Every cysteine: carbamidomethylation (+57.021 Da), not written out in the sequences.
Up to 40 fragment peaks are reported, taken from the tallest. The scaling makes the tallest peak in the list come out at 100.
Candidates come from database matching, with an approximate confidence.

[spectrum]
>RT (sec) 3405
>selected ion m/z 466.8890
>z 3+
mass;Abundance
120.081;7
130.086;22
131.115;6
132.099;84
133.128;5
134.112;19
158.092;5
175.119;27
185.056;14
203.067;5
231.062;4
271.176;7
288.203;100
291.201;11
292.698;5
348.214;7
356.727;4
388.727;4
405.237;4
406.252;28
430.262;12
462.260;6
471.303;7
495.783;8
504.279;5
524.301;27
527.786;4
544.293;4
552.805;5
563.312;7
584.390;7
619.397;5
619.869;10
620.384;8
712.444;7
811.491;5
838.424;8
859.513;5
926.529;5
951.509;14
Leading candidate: DDNMFQIGK[Dimethyl]M[Oxidation]R, 35%
Assigned peaks: immonium F at 120.081, y1-17 at 158.092, y1 at 175.119, a2 at 203.067, b2 at 231.062, y6-64(2+) at 356.727, y6(2+) at 388.727, y7-64(2+) at 430.262, y7(2+) at 462.260, y4-64 at 471.303, y8-64(2+) at 495.783, y8(2+) at 527.786, y5-64 at 584.390, y6-64 at 712.444, y7-64 at 859.513

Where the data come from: Species of origin: Mus musculus. Recorded for this sample: strain: C57BL/6; material: primary cortical neurons (embryonic, 7 days in vitro); medium: neurobasal medium with B27; extract: N-terminal peptide enrichment (TAILS); fraction: fraction 2. Protein digestion was performed with trypsin. Instrument: LTQ Orbitrap; fragmentation: HCD.